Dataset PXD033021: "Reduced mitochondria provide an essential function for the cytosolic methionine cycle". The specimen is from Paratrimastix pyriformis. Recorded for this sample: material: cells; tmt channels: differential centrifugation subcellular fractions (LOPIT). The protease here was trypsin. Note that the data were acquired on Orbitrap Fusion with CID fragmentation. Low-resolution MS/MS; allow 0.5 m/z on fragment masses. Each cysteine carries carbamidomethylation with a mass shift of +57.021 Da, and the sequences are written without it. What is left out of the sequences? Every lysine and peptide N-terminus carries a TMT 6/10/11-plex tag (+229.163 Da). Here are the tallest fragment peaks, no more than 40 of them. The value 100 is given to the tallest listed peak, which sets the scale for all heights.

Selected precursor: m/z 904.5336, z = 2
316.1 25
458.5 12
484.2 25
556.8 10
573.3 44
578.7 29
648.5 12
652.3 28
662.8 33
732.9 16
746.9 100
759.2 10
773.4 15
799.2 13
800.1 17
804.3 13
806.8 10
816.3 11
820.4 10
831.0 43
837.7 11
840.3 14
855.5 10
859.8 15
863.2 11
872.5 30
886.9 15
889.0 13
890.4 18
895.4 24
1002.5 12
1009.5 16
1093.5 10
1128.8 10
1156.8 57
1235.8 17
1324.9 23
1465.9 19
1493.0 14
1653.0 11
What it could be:
* IDDILKPAPAPAQ[Deamidated] (confident)
Modifications: deamidation on Q13; Formula: C77[13C]8H140N16[15N]2O24; Error: +1.6 ppm; Explained intensity: 60%; Protein: T-complex protein 1 subunit epsilon (PAPYR_797, A0ABQ8UUH6); Neutral mass: 1807.053 Da; Order taken from the database: P7-A8, P9-A10, P11-A12
Peak assignments:
b10^2 746.9
b6 1156.8
b3 573.3
b12^2 831.0
b8^2 662.8
y7 652.3
y5 484.2
y3 316.1
precursor-H2O^2 895.4
b8 1324.9
y12 1465.9
y10 1235.8
y8 1009.5
b10 1493.0
b5 799.2
b2 458.5